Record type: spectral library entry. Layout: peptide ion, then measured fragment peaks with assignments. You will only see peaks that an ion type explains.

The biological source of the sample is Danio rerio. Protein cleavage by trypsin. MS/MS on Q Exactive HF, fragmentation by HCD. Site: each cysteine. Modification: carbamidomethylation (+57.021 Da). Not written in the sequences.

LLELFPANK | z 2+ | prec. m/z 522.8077
1. 147.11 22 "y1"
2. 199.18 100 "a2"
3. 227.18 51 "b2"
4. 244.13 12 "y2-NH3"
5. 261.16 29 "y2"
6. 356.22 11 "b3"
7. 429.25 52 "y4"
8. 576.31 14 "y5"
9. 689.39 19 "y6"
10. 818.44 48 "y7"
Match confidence: secure, 99%

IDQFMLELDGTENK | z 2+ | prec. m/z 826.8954
1. 244.09 44 "int(DQ)"
2. 357.18 56 "b3"
3. 391.17 32 "int(DQF)"
4. 548.27 70 "y5"
5. 663.30 60 "y6"
6. 703.83 38 "y12-H2O^2"
7. 776.38 49 "y7"
8. 905.43 82 "y8"
9. 1018.50 100 "y9"
10. 1149.54 78 "y10"
11. 1296.60 59 "y11"
Match confidence: secure, 99%

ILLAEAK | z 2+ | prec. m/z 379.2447
1. 147.11 13 "y1"
2. 199.18 100 "a2"
3. 200.14 4 "y2-H2O"
4. 218.15 12 "y2"
5. 227.18 30 "b2"
6. 314.17 6 "int(LAE)"
7. 329.18 3 "y3-H2O"
8. 347.19 4 "y3"
9. 385.21 5 "int(LAEA)"
10. 418.23 11 "y4"
11. 531.32 37 "y5"
12. 644.40 19 "y6"
Match confidence: secure, 99%

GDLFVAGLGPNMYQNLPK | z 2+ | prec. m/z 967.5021
1. 147.11 26 "y1"
2. 244.17 29 "y2"
3. 258.14 17 "a3"
4. 286.14 30 "b3"
5. 433.21 23 "b4"
6. 532.27 19 "b5"
7. 958.98 18 "parent-NH3^2"
8. 1104.55 48 "y9"
9. 1161.58 100 "y10"
10. 1274.66 25 "y11"
11. 1402.71 46 "y13"
12. 1501.77 22 "y14"
Match confidence: probable, 90%